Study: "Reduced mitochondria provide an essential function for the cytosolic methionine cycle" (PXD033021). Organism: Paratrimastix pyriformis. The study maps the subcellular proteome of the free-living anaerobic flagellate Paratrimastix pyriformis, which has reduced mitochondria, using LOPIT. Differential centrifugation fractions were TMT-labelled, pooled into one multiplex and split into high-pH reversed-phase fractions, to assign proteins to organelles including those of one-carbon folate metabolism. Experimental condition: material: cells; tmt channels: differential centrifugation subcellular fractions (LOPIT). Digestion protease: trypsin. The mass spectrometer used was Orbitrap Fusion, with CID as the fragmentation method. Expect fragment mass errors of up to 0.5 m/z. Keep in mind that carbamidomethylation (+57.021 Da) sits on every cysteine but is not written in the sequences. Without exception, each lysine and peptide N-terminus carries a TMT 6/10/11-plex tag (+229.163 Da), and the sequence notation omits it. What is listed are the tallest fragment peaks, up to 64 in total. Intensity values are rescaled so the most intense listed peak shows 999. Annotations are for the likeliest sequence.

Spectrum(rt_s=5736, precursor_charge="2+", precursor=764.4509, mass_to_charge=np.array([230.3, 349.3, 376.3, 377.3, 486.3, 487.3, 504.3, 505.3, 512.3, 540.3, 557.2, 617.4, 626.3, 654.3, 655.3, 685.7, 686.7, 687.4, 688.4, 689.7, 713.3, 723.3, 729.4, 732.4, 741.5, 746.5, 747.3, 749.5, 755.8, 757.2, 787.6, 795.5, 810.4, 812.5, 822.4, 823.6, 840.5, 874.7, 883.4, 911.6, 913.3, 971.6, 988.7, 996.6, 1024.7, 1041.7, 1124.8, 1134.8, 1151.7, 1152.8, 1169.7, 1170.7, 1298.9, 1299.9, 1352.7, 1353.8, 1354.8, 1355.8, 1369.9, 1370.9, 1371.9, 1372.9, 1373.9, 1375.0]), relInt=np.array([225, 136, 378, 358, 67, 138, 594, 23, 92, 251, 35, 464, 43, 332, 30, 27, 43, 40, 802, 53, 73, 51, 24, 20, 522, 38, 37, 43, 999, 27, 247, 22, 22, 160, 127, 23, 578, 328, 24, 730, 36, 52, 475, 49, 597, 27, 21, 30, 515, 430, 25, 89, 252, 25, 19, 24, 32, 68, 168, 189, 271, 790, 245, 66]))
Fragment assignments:
- a1, 349.3
- y1, 376.3
- y2-NH3, 487.3
- y2, 504.3
- y2 isotope, 505.3
- a2, 512.3
- b2, 540.3
- y3, 617.4
- a3, 626.3
- b3, 654.3
- b3 isotope, 655.3
- y4, 688.4
- b4-H2O, 723.3
- b4, 741.5
- precursor-H2O^2+, 755.8
- y5, 787.6
- a5, 812.5
- b5-H2O, 822.4
- b5, 840.5
- y6, 874.7
- b6, 911.6
- y7-NH3, 971.6
- y7, 988.7
- a7, 996.6
- b7, 1024.7
- a8, 1124.8
- y8, 1151.7
- y8 isotope, 1152.8
Candidates, best first:
1. FYNSVAIQK: confident
Calculated mass: 1526.8863 Da | Mass error: +0.6 ppm | Cleavages seen: 8 of 8 | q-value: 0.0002 | From protein: phosphoglucomutase (alpha-D-glucose-1,6-bisphosphate-dependent) (PAPYR_7324, A0ABQ8UIK5)